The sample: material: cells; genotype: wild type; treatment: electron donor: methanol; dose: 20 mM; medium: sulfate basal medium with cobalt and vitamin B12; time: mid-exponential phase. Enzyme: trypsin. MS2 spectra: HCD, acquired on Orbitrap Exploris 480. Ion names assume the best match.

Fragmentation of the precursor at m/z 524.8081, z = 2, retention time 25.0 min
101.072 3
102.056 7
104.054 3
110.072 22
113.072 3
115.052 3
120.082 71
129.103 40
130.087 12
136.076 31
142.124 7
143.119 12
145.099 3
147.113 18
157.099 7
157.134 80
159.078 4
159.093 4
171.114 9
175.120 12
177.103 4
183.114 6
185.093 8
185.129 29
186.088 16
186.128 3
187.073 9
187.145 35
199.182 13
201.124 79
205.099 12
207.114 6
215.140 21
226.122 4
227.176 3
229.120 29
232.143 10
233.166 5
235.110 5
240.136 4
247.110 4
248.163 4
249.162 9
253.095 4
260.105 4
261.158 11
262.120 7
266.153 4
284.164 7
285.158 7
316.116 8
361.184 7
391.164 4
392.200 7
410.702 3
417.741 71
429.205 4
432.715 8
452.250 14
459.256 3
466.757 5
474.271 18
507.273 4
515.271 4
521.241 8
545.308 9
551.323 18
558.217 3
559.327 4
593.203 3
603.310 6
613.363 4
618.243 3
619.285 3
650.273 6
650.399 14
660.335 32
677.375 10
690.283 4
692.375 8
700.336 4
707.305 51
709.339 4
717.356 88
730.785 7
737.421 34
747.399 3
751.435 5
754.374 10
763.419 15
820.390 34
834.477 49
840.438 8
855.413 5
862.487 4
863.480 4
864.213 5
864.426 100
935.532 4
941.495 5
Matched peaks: 120.08 imm. F; 129.10 y1-H2O; 130.09 y1-NH3; 147.11 y1; 187.15 a2; 215.14 b2; 248.16 y2; 266.15 int PSV-H2O; 284.16 int PSV; 417.74 y8^2; 452.25 y4; 459.26 y9-H2O^2; 551.32 y5; 650.40 y6; 737.42 y7; 834.48 y8; 935.53 y9
Rank 1: ITPSVVGFTK
Est. probability: 0.99
Mods: none | Formula: C49H81N11O14 | Calculated monoisotopic mass: 1047.5964 Da | Mass error: +5.0 ppm | Intensity explained: 29% | Bonds covered: 8 of 9 | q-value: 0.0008 | Residues the ladder does not order: G7-F8